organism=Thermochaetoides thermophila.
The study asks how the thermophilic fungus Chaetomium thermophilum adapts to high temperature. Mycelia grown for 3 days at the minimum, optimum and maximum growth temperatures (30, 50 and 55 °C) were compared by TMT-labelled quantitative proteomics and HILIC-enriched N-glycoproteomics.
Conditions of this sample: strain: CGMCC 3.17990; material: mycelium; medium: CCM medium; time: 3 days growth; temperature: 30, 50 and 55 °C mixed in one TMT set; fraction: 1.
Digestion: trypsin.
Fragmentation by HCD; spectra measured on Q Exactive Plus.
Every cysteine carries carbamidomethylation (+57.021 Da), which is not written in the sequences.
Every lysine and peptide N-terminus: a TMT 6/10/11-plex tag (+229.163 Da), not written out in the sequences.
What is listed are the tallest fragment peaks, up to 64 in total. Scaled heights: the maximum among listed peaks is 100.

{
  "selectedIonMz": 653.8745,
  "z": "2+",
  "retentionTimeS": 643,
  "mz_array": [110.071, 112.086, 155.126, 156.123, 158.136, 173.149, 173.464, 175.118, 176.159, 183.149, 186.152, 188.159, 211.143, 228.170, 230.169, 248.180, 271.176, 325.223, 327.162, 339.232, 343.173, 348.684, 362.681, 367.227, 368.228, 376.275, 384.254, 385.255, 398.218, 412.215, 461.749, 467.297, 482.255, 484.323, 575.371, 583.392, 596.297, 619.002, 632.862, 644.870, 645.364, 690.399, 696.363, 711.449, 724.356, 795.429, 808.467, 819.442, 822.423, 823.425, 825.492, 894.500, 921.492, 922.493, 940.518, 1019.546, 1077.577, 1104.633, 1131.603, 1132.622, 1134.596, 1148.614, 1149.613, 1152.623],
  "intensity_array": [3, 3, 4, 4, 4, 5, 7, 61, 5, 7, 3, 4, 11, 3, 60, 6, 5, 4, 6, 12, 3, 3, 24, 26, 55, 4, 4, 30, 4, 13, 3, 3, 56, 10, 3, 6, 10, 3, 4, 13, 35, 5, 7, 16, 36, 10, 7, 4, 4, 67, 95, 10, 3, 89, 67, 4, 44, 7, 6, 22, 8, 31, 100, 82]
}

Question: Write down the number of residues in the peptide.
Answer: Length: 10 residues.

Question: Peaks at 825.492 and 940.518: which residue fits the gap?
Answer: Difference 115.026, in line with aspartate (D) (residue mass 115.027).

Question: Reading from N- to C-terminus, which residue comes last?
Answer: R (arginine).

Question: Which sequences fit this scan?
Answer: HDNGAVVPLR, probability 0.99

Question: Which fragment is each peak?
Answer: {"Imm-H": 110.071, "Imm-R-NH3": 112.086, "y1": 175.118, "internal-PL-CO": 183.149, "internal-PL": 211.143, "whole tag": 230.169, "y2-NH3": 271.176, "a1": 339.232, "b5^2": 362.681, "b1": 367.227, "y3-NH3": 368.228, "y3": 385.255, "b6^2": 412.215, "b7^2": 461.749, "y4-NH3": 467.297, "b2": 482.255, "y4": 484.323, "y5": 583.392, "b3": 596.297, "precursor-H2O^2": 644.870, "precursor-NH3^2": 645.364, "a5": 696.363, "y7": 711.449, "b5": 724.356, "a6": 795.429, "y8-NH3": 808.467, "b6": 823.425, "y8": 825.492, "a7": 894.500, "b7": 922.493, "y9": 940.518, "b8": 1019.546, "a9": 1104.633, "b9": 1132.622}

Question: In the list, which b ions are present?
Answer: b1, b2, b3, b5, b6, b7, b8 and b9.

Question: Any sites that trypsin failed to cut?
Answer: None were missed.

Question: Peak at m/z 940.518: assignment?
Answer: m/z 940.518 is identified as y9, representing the last 9 residues (DNGAVVPLR), charge 1+.